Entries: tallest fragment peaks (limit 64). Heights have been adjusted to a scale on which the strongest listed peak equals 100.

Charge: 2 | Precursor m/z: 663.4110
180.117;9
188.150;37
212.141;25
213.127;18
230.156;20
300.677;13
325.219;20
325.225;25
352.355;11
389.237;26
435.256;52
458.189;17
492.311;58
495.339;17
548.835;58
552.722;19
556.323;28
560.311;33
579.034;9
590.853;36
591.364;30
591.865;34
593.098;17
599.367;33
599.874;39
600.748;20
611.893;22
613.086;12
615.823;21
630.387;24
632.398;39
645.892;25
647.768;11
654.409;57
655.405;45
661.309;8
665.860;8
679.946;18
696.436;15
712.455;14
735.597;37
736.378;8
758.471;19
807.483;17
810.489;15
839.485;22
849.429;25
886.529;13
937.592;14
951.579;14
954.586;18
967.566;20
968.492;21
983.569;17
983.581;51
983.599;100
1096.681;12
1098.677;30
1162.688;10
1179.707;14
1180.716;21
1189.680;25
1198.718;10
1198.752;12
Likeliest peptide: KTLPQKIQELK - very strong
PTMs: none
Molecular formula: C60H108N16O17
Precursor error: -0.3 ppm
Explained intensity: 33%
Bond coverage: 8 of 10
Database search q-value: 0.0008
Precursor neutral mass: 1324.807 Da
Order taken from the database: I7-Q8, E9-L10
Fragment ions: 389.24: y3+, 630.39: y5+, 758.47: y6+, 886.53: y7+, 983.58: y8+, 1096.68: y9+, 548.84: y9++, 599.37: y10++, 696.44: b6+, 937.59: b8+, 1179.71: b10+, 435.26: y7-NH3++, 590.85: y10-NH3++, 212.14: b2-H2O+, 325.23: b3-H2O+, 1162.69: b10-NH3+, 654.41: prec-H2O++, 599.87: y10++ isotope

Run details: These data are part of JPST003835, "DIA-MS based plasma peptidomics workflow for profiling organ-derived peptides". The sample was prepared from Mus musculus. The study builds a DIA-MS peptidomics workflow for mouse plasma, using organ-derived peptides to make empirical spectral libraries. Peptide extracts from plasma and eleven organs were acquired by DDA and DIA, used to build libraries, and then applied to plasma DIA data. Experimental condition: material: liver; extract: endogenous peptide extract. Digestion protocol: none (no protease). The data come from timsTOF HT.